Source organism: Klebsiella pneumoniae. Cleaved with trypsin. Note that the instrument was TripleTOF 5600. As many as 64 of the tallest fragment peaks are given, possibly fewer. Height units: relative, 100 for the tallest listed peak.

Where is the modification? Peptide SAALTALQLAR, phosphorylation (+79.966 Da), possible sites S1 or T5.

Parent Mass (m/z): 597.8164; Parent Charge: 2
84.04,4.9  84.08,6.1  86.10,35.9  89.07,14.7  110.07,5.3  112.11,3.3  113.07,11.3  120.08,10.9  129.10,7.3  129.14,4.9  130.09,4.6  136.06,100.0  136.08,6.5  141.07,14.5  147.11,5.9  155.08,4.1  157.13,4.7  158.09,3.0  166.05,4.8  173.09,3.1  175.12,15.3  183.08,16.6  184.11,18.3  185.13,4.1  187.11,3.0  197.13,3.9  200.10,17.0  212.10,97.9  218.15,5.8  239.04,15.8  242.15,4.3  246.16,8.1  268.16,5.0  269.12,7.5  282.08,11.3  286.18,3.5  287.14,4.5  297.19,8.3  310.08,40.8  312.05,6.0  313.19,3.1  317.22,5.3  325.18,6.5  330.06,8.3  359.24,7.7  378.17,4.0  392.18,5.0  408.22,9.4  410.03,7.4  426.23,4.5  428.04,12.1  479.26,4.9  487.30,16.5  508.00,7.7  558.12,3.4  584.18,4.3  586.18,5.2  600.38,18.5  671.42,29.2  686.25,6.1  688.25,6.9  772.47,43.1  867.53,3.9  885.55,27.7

Evidence: b3+ at 310.08, y7+ at 772.47 and y8+ at 885.55. Fits S1. Does not fit T5. The site is S1, that is, S[Phospho]AALTALQLAR.

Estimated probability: 99%
Peaks accounted for:
- 84.04: imm. Q-NH3
- 86.10: imm. L/I
- 141.07: b2-H3PO4+
- 155.08: int(TA-H2O)
- 157.13: int(AL-CO)
- 158.09: y1-NH3+
- 173.09: int(TA)
- 175.12: y1+
- 185.13: int(AL)
- 212.10: b3-H3PO4+
- 239.04: b2+
- 242.15: int(LQ)
- 246.16: y2+
- 268.16: int(ALT-H2O)
- 282.08: a3+
- 286.18: int(ALT)
- 310.08: b3+
- 313.19: int(ALQ)
- 325.18: b4-H3PO4+
- 359.24: y3+
- 487.30: y4+
- 600.38: y5+
- 671.42: y6+
- 772.47: y7+
- 867.53: y8-H2O+
- 885.55: y8+